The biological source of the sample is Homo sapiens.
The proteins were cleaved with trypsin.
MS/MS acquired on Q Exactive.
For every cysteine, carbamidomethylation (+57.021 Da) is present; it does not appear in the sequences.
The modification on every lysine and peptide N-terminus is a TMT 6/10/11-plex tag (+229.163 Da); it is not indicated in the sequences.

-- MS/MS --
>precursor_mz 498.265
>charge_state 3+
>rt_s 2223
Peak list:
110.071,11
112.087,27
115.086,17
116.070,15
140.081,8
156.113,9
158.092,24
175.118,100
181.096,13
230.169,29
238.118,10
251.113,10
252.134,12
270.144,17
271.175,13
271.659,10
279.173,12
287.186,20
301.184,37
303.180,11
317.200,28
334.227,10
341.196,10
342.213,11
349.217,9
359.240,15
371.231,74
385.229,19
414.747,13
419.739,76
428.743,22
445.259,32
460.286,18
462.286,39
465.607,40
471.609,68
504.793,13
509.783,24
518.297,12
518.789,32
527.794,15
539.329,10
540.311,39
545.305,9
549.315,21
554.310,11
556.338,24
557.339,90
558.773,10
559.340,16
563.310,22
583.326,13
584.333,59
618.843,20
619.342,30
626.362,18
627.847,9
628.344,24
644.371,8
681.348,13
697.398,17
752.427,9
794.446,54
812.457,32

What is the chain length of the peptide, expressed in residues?
Its length is 11 residues.

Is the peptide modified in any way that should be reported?
Yes. On the peptide: phosphorylation on S6.

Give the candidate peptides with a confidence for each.
SQRPAS(+79.97)PTAIR (0.99)

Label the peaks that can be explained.
* 175.118 = y(1)
* 557.339 = y(5)
* 419.739 = b(6)-H3PO4²⁺
* 584.333 = b(3)-NH3
* 794.446 = y(8)-H3PO4
* 465.607 = precursor-H3PO4³⁺
* 540.311 = y(5)-NH3
* 301.184 = b(3)²⁺
* 518.789 = b(8)-H3PO4²⁺
* 445.259 = b(2)
* 230.169 = intact tag
* 317.200 = b(1)
* 112.087 = immonium R-NH3
* 158.092 = y(1)-NH3
* 385.229 = b(5)²⁺
* 460.286 = y(4)
* 626.362 = y(6)-H3PO4
* 697.398 = y(7)-H3PO4
* 270.144 = internal-PTA
* 359.240 = y(3)
* 271.175 = y(2)-NH3
* 279.173 = y(5)²⁺
* 252.134 = internal-PTA-H2O
* 554.310 = b(9)-H3PO4²⁺
* 342.213 = y(3)-NH3
* 558.773 = b(8)-H2O²⁺
* 539.329 = y(5)-H2O
* 341.196 = b(4)-NH3²⁺
* 752.427 = b(5)-NH3

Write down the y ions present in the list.
y1, y3, y4 and y5.

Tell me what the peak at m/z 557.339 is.
That peak, m/z 557.339, is y(5): the last 5 residues (PTAIR), charge 1+.

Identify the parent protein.
Plakophilin-4 (PKP4, Q99569), residues 276 to 286.